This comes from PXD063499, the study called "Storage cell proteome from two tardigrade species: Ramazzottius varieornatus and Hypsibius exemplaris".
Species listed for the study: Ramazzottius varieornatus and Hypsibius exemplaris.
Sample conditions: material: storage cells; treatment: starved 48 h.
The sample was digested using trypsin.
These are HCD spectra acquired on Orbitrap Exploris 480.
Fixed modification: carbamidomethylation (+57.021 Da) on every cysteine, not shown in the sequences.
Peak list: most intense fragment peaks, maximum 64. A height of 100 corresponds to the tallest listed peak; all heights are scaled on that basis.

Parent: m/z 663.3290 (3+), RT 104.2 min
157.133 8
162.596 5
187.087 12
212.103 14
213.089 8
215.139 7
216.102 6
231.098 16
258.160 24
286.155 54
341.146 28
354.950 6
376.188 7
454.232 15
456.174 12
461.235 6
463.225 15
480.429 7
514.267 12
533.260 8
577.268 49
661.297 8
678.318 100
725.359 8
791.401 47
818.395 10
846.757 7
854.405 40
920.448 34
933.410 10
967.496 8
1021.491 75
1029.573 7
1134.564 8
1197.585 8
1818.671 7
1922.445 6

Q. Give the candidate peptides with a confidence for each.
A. VWLDPNEITEITNSNSR
Conf.: firm, 99%
Close rivals: n/a

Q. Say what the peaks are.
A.
  678.318 y6
  1021.491 y9
  286.155 b2
  577.268 y5
  791.401 y7
  854.405 b7
  920.448 y8
  341.146 internal PNE
  258.160 a2
  231.098 internal TE
  454.232 internal PNEI
  463.225 y4
  212.103 internal PN
  456.174 internal DPNE
  514.267 b4
  213.089 internal DP
  1197.585 b10
  661.297 y6-NH3
  725.359 b6
  967.496 b8
  1134.564 y10
  215.139 internal IT
  376.188 y3